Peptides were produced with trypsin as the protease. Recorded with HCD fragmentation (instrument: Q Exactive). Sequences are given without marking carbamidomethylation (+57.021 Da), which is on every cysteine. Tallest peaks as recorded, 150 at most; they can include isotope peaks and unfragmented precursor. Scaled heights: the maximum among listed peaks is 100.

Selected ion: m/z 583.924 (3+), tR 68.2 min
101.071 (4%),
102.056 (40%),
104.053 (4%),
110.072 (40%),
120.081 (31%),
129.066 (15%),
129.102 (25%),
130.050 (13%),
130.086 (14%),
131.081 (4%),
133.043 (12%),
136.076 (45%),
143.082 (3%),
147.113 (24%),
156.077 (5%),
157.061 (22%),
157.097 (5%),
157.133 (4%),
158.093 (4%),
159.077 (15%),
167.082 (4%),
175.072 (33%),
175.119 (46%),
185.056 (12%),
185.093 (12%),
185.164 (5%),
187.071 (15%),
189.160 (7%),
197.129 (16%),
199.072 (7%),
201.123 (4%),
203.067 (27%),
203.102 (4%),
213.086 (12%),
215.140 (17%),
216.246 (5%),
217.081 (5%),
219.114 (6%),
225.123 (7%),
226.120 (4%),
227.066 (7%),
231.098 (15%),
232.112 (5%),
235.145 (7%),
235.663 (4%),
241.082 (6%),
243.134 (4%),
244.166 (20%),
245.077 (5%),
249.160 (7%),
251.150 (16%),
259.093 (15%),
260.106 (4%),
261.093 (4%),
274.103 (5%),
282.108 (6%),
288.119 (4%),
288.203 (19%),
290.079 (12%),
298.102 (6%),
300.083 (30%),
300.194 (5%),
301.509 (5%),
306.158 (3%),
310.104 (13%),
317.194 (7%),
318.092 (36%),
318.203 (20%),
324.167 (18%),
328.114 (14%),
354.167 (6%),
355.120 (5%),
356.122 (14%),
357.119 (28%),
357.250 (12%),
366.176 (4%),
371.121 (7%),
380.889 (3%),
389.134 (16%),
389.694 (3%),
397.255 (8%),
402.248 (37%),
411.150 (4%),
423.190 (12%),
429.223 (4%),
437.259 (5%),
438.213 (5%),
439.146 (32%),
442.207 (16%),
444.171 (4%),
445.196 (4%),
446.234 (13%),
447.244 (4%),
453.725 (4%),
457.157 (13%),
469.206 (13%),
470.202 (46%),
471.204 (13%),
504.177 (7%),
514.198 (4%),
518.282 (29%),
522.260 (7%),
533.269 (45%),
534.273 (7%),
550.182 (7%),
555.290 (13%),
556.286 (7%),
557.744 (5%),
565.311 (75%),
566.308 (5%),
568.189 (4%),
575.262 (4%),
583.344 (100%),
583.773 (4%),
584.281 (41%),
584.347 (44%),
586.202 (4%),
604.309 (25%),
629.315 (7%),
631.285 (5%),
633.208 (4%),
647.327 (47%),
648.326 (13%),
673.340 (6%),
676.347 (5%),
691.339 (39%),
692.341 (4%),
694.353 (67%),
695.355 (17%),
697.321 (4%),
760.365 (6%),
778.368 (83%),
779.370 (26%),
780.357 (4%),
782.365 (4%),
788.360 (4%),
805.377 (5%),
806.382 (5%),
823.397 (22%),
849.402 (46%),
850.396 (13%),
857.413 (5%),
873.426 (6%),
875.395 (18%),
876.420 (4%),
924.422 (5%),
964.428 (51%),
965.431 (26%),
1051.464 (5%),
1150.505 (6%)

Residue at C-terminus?
Arginine, symbol R.

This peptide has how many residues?
The peptide is 16 residues long.

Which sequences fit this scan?
1) ELECVEDPSSASEAAR | 0.99

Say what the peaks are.
102.056 a1
133.043 immonium C(cam)
158.093 y1-NH3
175.119 y1
215.140 a2
225.123 b2-H2O
243.134 b2
288.119 internal-ASE
317.194 y3
354.167 b3-H2O
389.694 y8^2+
438.213 y9^2+
446.234 y4
504.177 internal-CVED
514.198 b4-H2O
533.269 y5
534.273 y5 isotope
604.309 y6
631.285 b5
673.340 y7-H2O
691.339 y7
692.341 y7 isotope
760.365 y8-H2O
778.368 y8
779.370 y8 isotope
857.413 y9-H2O

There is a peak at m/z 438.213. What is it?
Peak at m/z 438.213, assigned y9^2+: the last 9 residues (PSSASEAAR), charge 2+.

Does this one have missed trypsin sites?
There are none.